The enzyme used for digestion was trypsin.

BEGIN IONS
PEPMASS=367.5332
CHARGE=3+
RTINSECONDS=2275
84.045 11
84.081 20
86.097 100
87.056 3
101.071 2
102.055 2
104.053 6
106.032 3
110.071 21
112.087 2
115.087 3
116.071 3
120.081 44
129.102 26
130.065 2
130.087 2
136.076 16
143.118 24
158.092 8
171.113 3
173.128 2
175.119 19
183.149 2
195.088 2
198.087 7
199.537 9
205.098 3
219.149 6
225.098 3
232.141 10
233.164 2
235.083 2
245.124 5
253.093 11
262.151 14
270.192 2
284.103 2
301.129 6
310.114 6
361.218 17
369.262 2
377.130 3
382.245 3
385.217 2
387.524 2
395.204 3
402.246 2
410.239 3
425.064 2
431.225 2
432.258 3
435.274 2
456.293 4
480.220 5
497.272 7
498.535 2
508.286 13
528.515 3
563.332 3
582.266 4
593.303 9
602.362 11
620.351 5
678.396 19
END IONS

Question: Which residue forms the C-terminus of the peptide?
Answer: Arginine, R.

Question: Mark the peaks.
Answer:
* 175.119 = y1
* 262.151 = y2
* 361.218 = y3
* 508.286 = y4
* 678.396 = y6
* 171.113 = b2
* 480.220 = b5
* 593.303 = b6
* 158.092 = y1-NH3
* 245.124 = y2-NH3
* 143.118 = a2
* 195.088 = internal HG
* 225.098 = internal DH-CO
* 253.093 = internal DH
* 310.114 = internal DHG
* 86.097 = immonium L/I
* 110.071 = immonium H
* 112.087 = immonium R-NH3
* 120.081 = immonium F

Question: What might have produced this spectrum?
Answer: GLDHGIFVSR
Estimated confidence: 0.99

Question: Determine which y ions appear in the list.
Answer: y1, y2, y3, y4 and y6.

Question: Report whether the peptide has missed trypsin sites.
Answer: Zero missed sites.